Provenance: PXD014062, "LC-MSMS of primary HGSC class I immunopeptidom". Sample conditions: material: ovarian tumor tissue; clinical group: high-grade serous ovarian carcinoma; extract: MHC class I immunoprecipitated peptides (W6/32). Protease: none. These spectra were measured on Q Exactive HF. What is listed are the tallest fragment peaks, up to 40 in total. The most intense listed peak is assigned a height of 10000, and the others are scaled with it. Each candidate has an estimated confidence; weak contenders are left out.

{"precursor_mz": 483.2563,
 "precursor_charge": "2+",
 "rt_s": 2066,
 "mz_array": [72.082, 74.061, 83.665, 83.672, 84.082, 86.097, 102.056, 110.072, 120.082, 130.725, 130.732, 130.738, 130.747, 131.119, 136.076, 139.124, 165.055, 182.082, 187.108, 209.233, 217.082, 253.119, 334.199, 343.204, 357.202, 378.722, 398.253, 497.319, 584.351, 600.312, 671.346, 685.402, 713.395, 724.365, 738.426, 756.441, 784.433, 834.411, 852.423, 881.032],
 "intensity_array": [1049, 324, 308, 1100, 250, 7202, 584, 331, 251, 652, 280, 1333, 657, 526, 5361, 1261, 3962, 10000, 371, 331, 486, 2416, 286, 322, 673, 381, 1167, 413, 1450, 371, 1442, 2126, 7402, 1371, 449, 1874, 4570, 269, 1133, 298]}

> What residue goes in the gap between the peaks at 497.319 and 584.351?
gap=87.032; residue=serine (S); residue mass=87.032

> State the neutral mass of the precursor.
In daltons, 964.498, from (m/z − 1.00728) × 2.

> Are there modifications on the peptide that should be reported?
No.

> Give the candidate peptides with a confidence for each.
IQRVSEAY (0.99)

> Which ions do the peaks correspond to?
182.082 [y1+]; 253.119 [y2+]; 724.365 [y6+]; 852.423 [y7+]; 398.253 [b3+]; 497.319 [b4+]; 584.351 [b5+]; 713.395 [b6+]; 357.202 [b6++]; 784.433 [b7+]; 834.411 [y7-H2O+]; 685.402 [a6+]; 756.441 [a7+]; 187.108 [internal VS]; 217.082 [internal SE]; 72.082 [V immonium]; 86.097 [L/I immonium]; 102.056 [E immonium]; 136.076 [Y immonium]

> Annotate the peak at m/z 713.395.
Ion b6+ is the peak at m/z 713.395: the first 6 residues (IQRVSE), charge 1+.

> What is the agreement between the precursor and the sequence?
The mass error is +0.3 ppm, as the calculated m/z is 483.2562.

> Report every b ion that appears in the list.
b3, b4, b5, b6 and b7.

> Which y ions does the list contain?
y1, y2, y6 and y7.